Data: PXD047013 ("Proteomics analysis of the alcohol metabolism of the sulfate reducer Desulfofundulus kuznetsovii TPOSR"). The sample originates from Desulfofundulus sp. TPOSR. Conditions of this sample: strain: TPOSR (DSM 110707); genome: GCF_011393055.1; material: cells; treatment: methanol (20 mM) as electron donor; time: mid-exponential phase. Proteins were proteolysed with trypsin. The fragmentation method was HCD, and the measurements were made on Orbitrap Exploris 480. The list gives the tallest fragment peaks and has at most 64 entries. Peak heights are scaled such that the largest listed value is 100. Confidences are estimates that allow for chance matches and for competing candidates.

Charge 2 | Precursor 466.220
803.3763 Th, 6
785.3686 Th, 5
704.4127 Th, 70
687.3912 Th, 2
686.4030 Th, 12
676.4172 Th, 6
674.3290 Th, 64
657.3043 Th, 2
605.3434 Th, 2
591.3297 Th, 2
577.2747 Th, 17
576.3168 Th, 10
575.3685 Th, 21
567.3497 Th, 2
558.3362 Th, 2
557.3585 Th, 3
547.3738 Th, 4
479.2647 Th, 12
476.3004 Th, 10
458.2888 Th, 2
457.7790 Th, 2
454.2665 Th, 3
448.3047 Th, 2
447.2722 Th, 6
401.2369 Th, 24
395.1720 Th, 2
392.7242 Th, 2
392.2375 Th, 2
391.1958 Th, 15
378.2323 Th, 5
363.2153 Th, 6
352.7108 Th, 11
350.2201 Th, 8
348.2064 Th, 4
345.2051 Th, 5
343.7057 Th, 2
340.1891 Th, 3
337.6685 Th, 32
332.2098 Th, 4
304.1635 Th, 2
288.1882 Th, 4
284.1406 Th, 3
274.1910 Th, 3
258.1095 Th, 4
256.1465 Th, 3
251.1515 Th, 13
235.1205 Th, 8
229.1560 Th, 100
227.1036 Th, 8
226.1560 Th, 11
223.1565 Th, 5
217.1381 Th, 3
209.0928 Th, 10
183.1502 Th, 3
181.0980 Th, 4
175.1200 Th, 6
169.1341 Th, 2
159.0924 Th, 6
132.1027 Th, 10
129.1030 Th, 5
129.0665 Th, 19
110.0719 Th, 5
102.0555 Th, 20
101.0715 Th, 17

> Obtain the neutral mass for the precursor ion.
From (m/z − 1.00728) × 2 we get 930.425 Da.

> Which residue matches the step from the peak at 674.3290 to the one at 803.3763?
For a gap of 129.0473, the match is glutamate (E), with residue mass 129.0426.

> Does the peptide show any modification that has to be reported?
No, none.

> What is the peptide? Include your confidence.
GAEPWSER (99%)

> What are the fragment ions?
674.3290	y5
337.6685	y5²⁺
102.0555	imm E
129.0665	b2
577.2747	y4
101.0715	a2
391.1958	y3
175.1200	y1
159.0924	imm W
803.3763	y6
785.3686	y6-H2O
258.1095	b3
304.1635	y2
657.3043	y5-NH3

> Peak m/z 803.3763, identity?
The peak at m/z 803.3763 is the ion y6, which here means the last 6 residues (EPWSER), charge 1+.